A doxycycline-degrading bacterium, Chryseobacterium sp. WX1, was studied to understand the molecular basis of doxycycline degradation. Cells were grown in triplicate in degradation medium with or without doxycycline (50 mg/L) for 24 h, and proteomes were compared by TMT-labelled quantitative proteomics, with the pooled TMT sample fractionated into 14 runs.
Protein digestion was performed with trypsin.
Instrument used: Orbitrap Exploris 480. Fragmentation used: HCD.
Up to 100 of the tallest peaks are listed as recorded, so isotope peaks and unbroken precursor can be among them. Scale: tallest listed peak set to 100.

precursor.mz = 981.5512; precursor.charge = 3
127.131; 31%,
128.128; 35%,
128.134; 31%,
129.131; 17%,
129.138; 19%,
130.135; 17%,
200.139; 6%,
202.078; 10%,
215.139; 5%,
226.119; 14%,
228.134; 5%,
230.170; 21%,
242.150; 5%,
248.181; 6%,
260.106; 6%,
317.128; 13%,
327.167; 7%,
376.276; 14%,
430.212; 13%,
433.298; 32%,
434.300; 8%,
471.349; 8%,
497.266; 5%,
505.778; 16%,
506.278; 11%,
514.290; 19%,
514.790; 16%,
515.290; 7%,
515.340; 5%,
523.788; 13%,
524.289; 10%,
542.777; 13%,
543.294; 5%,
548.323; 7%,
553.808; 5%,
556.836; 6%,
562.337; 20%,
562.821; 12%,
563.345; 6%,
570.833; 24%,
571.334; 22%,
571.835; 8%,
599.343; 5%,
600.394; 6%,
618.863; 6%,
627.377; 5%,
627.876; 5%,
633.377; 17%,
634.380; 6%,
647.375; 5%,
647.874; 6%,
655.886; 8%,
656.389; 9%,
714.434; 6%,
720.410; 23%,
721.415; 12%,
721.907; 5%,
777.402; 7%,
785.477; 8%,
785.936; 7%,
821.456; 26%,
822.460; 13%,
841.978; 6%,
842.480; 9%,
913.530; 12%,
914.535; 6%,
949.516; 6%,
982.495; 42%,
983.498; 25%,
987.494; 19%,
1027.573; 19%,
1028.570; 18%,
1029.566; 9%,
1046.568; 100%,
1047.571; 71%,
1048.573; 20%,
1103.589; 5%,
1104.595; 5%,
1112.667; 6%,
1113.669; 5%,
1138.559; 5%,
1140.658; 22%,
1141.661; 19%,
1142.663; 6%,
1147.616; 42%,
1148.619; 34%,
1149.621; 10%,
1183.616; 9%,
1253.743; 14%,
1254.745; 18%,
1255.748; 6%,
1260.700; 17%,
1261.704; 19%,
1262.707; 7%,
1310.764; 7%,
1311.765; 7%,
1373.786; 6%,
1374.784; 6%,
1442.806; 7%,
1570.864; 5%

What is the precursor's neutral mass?
Take the m/z, subtract 1.00728, multiply what remains by 3, and you get 2941.632 Da.

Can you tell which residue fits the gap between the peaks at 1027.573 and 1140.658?
Difference 113.085, in line with leucine or isoleucine (L/I) (residue mass 113.084).

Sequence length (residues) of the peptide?
Number of residues: 23.

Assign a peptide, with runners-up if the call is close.
  LK(+229.16)ENAQNIIGMQLITPQTSAEGK(+229.16) (confidence 0.99)

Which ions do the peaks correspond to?
  376.276 y1+ +K(+229.16)
  433.298 y2+ +G
  562.337 y3+ +E
  633.377 y4+ +A
  720.410 y5+ +S
  821.456 y6+ +T
  949.516 y7+ +Q
  1046.568 y8+ +P
  523.788 y8++
  1147.616 y9+ +T
  1260.700 y10+ +I
  1373.786 y11+ +L
  471.349 b2+ +LK(+229.16)
  600.394 b3+ +E
  714.434 b4+ +N
  785.477 b5+ +A
  913.530 b6+ +Q
  1027.573 b7+ +N
  514.290 b7++
  1140.658 b8+ +I
  570.833 b8++
  1253.743 b9+ +I
  627.377 b9++
  1310.764 b10+ +G
  655.886 b10++
  841.978 b13++ +MQL
  505.778 b7-NH3++
  618.863 b9-NH3++
  647.375 b10-NH3++
  1112.667 a8+
  200.139 int. NI-CO
  215.139 int. IT
  226.119 int. PQ
  228.134 int. NI
  242.150 int. QL
  260.106 int. MQ
  317.128 int. GMQ
  327.167 int. TPQ
  430.212 int. IGMQ
  230.170 tag ion
  127.131 reporter ion
  128.128 reporter ion
  128.134 reporter ion
  129.131 reporter ion
  129.138 reporter ion
  130.135 reporter ion
  434.300 y2+ 13C
  506.278 b7-NH3++ 13C
  514.790 b7++ 13C
  515.290 b7++ 13C2
  524.289 y8++ 13C
  563.345 y3+ 13C
  571.334 b8++ 13C
  571.835 b8++ 13C2
  627.876 b9++ 13C
  634.380 y4+ 13C
  647.874 b10-NH3++ 13C
  656.389 b10++ 13C
  721.415 y5+ 13C
  822.460 y6+ 13C
  842.480 b13++ 13C
  914.535 b6+ 13C
  1028.570 b7+ 13C
  1029.566 b7+ 13C2
  1047.571 y8+ 13C
  1048.573 y8+ 13C2
  1113.669 a8+ 13C
  1141.661 b8+ 13C
  1142.663 b8+ 13C2
  1148.619 y9+ 13C
  1149.621 y9+ 13C2
  1254.745 b9+ 13C
  1255.748 b9+ 13C2
  1261.704 y10+ 13C
  1262.707 y10+ 13C2
  1311.765 b10+ 13C
  1374.784 y11+ 13C

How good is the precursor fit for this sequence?
Against the calculated m/z of 981.5510, the error is +0.2 ppm.

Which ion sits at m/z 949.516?
Assignment for m/z 949.516: y7+, i.e. the last 7 residues (QTSAEGK), charge 1+.